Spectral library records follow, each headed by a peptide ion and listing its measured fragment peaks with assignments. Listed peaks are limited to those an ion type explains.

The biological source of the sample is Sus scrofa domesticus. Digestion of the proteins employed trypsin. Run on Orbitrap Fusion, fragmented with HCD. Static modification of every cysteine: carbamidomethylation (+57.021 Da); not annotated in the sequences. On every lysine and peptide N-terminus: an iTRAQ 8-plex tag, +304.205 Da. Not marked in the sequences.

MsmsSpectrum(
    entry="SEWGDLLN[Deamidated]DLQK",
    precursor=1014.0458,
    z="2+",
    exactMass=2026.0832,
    m_z=np.array([392.240, 451.314, 493.290, 503.274, 521.283, 579.375, 679.366, 692.458, 707.364, 764.388, 807.486, 879.407, 922.512, 992.495, 1105.579, 1220.606, 1335.627]),
    rel=np.array([26, 100, 8, 9, 37, 8, 13, 22, 16, 11, 24, 62, 28, 30, 18, 14, 13]),
    ann=["b1", "y1", "a2", "b2-H2O", "b2", "y2", "a3", "y3", "b3", "b4", "y4", "b5", "y5", "b6", "b7", "b8", "b9"]
)
Estimated confidence: 0.99

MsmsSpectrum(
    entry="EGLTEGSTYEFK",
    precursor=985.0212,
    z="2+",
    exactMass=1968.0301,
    m_z=np.array([136.076, 305.208, 406.256, 434.252, 451.314, 491.274, 576.358, 598.378, 604.363, 705.412, 727.418, 834.440, 891.467, 960.476, 978.503, 1061.532, 1079.538, 1135.599, 1224.619, 1242.595, 1371.660, 1535.764]),
    rel=np.array([21, 52, 15, 100, 96, 58, 43, 28, 52, 27, 13, 39, 29, 17, 15, 27, 20, 22, 17, 13, 30, 13]),
    ann=["Imm-Y", "cleaved tag", "a1", "b1", "y1", "b2", "a3", "y2", "b3", "b4", "y3", "b5", "b6", "b7-H2O", "b7", "b8-H2O", "b8", "y7", "b9-H2O", "b9", "b10", "y11"]
)
Estimated confidence: 0.99

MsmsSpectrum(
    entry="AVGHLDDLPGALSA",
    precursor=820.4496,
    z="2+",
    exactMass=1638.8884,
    m_z=np.array([110.072, 155.082, 157.097, 177.087, 201.124, 226.119, 339.203, 376.245, 475.315, 497.764, 506.770, 515.284, 532.336, 554.312, 563.313, 611.838, 640.351, 641.404, 669.396, 782.479, 897.506, 1012.536, 1125.616]),
    rel=np.array([31, 17, 4, 6, 6, 35, 8, 22, 15, 6, 100, 9, 14, 4, 29, 5, 14, 7, 15, 5, 8, 30, 13]),
    ann=["Imm-H", "internal-PG", "internal-VG", "y2", "internal-LS", "internal-PGA", "internal-LPGA", "b1", "b2", "b7-H2O++", "b7++", "y6", "b3", "b8-H2O++", "b8++", "b9++", "b10++", "a4", "b4", "b5", "b6", "b7", "b8"]
)
Estimated confidence: 0.99

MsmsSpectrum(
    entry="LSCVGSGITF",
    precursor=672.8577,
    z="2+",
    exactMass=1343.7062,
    m_z=np.array([133.043, 143.118, 157.097, 166.087, 171.113, 215.140, 249.124, 267.134, 272.161, 390.298, 418.293, 487.315, 505.326, 637.362, 647.345, 665.356, 736.431, 764.425, 821.447, 880.482, 890.468, 908.479, 937.506, 947.490, 965.500, 1050.590, 1078.587]),
    rel=np.array([9, 16, 6, 86, 5, 16, 19, 92, 16, 13, 96, 19, 33, 21, 17, 77, 19, 39, 30, 11, 13, 28, 11, 36, 100, 14, 11]),
    ann=["Imm-C(cam)", "internal-GI-CO", "internal-VG", "y1", "internal-GI", "internal-IT", "y2-H2O", "y2", "internal-GIT", "a1", "b1", "b2-H2O", "b2", "a3", "b3-H2O", "b3", "a4", "b4", "b5", "a6", "b6-H2O", "b6", "a7", "b7-H2O", "b7", "a8", "b8"]
)
Estimated confidence: 0.99

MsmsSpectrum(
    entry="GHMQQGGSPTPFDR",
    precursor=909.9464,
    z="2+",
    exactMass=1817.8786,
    m_z=np.array([110.071, 175.119, 362.231, 471.295, 499.288, 534.271, 630.328, 732.366, 900.948, 933.453, 1061.512, 1189.558, 1320.590]),
    rel=np.array([16, 100, 52, 26, 53, 29, 20, 28, 17, 17, 16, 24, 23]),
    ann=["Imm-H", "y1", "b1", "a2", "b2", "y4", "b3", "y6", "p-H2O++", "y9", "y10", "y11", "y12"]
)
Estimated confidence: 0.99

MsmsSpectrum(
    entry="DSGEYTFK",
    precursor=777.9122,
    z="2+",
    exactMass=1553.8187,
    m_z=np.array([136.076, 420.235, 451.314, 479.276, 489.258, 507.266, 546.277, 564.289, 598.382, 665.336, 693.331, 699.431, 828.400, 856.395, 862.491, 939.431, 957.443, 1048.552, 1076.512, 1086.507, 1104.505, 1135.594]),
    rel=np.array([11, 100, 45, 7, 5, 15, 5, 16, 17, 19, 63, 12, 19, 31, 8, 28, 19, 5, 6, 7, 11, 12]),
    ann=["Imm-Y", "b1", "y1", "a2", "b2-H2O", "b2", "b3-H2O", "b3", "y2", "a4", "b4", "y3", "a5", "b5", "y4", "b6-H2O", "b6", "y6", "a7", "b7-H2O", "b7", "y7"]
)
Estimated confidence: 0.99